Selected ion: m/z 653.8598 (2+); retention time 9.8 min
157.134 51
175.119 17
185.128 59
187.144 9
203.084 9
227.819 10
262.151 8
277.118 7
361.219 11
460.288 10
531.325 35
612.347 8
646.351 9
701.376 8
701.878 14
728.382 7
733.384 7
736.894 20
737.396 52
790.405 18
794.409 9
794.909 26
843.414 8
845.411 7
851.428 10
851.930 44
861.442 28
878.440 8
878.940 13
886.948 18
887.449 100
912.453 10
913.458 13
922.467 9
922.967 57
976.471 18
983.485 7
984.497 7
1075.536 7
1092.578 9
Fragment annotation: 175.12 (y1+); 187.14 (a2+); 1075.54 (y10-NH3+); 1092.58 (y10+)
Assignment: TLSYAVNQAAIR - 60%
Precursor neutral mass: 1305.705 Da
Likely co-fragmented peptide: LAANDAGRIVDAGSDAVVSR/3 at m/z 653.01, with 185.13 (b2+); 262.15 (y2+); 361.22 (y3+); 460.29 (y4+); 531.33 (y5+); 646.35 (y6+); 733.38 (y7+); 790.41 (y8+); 861.44 (y9+); 976.47 (y10+)

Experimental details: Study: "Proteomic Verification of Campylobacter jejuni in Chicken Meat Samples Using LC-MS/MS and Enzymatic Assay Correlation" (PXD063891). Colonies lysed in urea or SDS loading buffer with heat, short SDS-PAGE stacking into one band, in-gel trypsin digestion, desalting; nanoLC C18 20-min gradient, Orbitrap Exploris 240 positive mode DDA. Conditions of this sample: material: bacterial colonies isolated from retail chicken meat; medium: selective agar, microaerobic, 37 °C; extract: whole-cell lysate, in-gel trypsin digest. Proteins were cut into peptides with trypsin. MS/MS acquired on Orbitrap Exploris 240.